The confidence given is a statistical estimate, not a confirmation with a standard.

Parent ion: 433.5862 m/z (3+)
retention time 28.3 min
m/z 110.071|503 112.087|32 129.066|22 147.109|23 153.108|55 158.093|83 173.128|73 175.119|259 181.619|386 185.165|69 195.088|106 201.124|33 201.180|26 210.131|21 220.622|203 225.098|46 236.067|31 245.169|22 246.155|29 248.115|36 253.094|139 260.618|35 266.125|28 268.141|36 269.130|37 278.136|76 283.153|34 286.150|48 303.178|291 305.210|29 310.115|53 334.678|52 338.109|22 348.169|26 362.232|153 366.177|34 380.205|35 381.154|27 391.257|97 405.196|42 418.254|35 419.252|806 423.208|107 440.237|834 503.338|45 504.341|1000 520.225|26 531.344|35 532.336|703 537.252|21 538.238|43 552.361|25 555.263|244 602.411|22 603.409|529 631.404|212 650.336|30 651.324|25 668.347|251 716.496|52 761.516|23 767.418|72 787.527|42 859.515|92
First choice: (itraq8)-GRLIDHQR (0.90)
Theoretical neutral mass: 1297.7522 Da
Error: -11.8 ppm
Share of listed intensity explained: 39%
Cleavages seen: 6 of 7
Residues whose order the peaks leave open: R2-L3
Interpreted peaks: y(1) at 175.119 | y(2) at 303.178 | y(3) at 440.237 | y(3)^2 at 220.622 | y(4) at 555.263 | y(4)^2 at 278.136 | y(5) at 668.347 | y(5)^2 at 334.678 | b(1) at 362.232 | y(1)-NH3 at 158.093 | y(2)-NH3 at 286.150 | y(3)-NH3 at 423.208 | y(4)-H2O at 537.252 | y(4)-NH3 at 538.238 | y(4)-H2O^2 at 269.130 | y(5)-H2O at 650.336 | y(5)-NH3 at 651.324 | internal-IDH at 366.177 | internal-DHQ at 381.154 | H immonium at 110.071 | R-NH3 immonium at 112.087 | intact tag at 305.210

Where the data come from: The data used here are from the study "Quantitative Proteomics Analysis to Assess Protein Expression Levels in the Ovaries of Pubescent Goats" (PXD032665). Source organism: Capra hircus. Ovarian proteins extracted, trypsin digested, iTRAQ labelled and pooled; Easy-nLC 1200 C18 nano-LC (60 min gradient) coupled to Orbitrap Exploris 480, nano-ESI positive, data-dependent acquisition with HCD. Sample details: strain: Anhui white goat; material: ovary; itraq mix: prepubertal and pubertal ovaries. The proteins had been digested by trypsin.